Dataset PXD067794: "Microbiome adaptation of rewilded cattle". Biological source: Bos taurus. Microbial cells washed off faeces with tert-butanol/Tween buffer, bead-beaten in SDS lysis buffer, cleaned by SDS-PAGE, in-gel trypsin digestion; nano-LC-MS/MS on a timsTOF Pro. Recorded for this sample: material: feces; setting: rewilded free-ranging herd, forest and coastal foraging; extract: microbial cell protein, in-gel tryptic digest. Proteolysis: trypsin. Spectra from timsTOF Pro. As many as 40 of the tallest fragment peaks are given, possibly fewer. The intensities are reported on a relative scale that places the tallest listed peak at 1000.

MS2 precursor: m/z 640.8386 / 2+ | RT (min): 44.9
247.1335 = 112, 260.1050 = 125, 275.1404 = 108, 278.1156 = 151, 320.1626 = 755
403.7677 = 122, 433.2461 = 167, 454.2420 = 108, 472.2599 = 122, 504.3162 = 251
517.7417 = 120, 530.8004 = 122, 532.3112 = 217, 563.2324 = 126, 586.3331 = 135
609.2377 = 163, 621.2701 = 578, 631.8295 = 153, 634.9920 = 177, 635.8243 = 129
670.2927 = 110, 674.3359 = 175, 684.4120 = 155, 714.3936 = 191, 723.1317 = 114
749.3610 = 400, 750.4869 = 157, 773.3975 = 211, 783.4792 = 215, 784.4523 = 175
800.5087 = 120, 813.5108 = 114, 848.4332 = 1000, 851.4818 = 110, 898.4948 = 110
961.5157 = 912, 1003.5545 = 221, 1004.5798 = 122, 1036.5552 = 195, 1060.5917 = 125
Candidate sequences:
1. GYVIVKPM[+15.9949]VW[+15.9949]G, likely, 70%
Peak assignments: y2 = 278.12, y5 = 621.27, y6 = 749.36, y7 = 848.43, y8 = 961.52, y9 = 1060.59, y9^2 = 530.80, b3 = 320.16, b4 = 433.25, b5 = 532.31, b9 = 1003.55, y2-18 = 260.11, a5 = 504.32, precursor-18^2 = 631.83, VKPM[+15.9949] internal = 472.26